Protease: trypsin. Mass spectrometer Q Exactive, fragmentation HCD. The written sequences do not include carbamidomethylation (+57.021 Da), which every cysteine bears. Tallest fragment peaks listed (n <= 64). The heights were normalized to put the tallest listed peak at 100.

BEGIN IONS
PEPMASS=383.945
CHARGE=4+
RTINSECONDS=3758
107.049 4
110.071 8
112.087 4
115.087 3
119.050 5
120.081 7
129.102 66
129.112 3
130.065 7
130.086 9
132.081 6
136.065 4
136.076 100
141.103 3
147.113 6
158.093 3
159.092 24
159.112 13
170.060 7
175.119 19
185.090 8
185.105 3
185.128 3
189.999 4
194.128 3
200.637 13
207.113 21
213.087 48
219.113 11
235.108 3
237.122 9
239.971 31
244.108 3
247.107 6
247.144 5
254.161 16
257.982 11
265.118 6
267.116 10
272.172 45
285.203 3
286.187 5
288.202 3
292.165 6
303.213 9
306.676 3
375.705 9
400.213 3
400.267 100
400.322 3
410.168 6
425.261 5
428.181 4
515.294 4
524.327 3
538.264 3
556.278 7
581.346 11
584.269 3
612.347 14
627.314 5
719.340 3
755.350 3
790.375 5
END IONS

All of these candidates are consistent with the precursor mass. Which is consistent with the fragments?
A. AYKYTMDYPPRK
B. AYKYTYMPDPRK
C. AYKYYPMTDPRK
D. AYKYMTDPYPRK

Choose B, AYKYTYMPDPRK.

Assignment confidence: 99%
Ion assignments:
112.087: imm. R-NH3
129.102: y1-H2O
129.112: imm. R
130.086: y1-NH3
136.076: imm. Y
147.113: y1
200.637: y3^2+
207.113: a2
235.108: b2
285.203: y2-H2O
286.187: y2-NH3
303.213: y2
306.676: y5^2+
400.267: y3
410.168: int(YTY-H2O)
428.181: int(YTY)
515.294: y4
556.278: int(YKYT)
612.347: y5
627.314: b5
790.375: b6